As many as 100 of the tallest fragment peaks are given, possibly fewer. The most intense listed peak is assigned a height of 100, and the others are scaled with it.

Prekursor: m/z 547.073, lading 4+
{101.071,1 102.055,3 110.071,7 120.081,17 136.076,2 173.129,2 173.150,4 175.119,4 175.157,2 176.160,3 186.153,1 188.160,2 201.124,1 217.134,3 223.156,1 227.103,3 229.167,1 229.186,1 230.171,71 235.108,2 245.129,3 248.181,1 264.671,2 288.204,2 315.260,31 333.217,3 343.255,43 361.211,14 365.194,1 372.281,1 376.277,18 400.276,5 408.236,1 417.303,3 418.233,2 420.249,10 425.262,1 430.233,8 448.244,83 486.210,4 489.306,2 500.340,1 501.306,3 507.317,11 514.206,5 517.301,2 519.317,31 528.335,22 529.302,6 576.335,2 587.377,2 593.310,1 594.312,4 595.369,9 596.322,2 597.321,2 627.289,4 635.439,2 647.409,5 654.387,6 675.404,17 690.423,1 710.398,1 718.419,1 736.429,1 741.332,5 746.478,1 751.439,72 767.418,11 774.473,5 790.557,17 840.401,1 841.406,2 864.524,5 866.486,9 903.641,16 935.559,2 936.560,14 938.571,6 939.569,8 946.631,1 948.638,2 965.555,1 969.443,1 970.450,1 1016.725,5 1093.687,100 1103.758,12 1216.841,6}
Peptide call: DFNHINVELSLLGK[TMT6plex]K[TMT6plex] (0.90)
Chemical formula: C94[13C]8H167N23[15N]2O27 | Monoisotopic mass: 2184.2672 Da | Cleavages seen: 10 of 14 | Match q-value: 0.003 | Species: Homo sapiens | Precursor neutral mass: 2184.263 Da | Stretches of unproven order: D1-H4, G13-K14
Annotation:
y1: 376.277
y3: 790.557
y4: 903.641
y5: 1016.725
y6: 1103.758
y7: 1216.841
b4: 514.206
b5: 627.289
b6: 741.332
b7: 840.401
b8: 969.443
a2: 235.108
a4: 486.210
imm E: 102.055
imm H: 110.071
imm F: 120.081
tag ion: 230.171
b7 isotope: 841.406

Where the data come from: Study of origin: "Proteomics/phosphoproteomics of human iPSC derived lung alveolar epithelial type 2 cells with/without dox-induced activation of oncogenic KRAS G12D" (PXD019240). organism=Homo sapiens. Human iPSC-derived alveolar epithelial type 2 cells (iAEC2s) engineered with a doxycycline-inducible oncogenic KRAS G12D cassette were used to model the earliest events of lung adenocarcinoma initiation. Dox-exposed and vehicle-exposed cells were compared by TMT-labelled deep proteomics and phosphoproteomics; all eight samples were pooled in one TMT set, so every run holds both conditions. Tryptic digestion, TMT 10-plex labelling of eight samples, pooling, basic reversed-phase HPLC into 12 fractions; each fraction analysed directly for proteome and after phosphopeptide enrichment; HCD on Q Exactive HF-X; MaxQuant/Andromeda peak lists. Conditions of this sample: strain: iPSC line with NKX2-1 GFP and SFTPC tdTomato reporters; material: iPSC-derived alveolar epithelial type 2 cells; genotype: doxycycline-inducible KRAS G12D in AAVS1; extract: whole proteome; tmt mix: doxycycline vs vehicle. Proteolytic enzyme: trypsin. Instrument: Q Exactive HF-X. Fragment m/z values are singly charged equivalents where a charge could be assigned, and as recorded otherwise.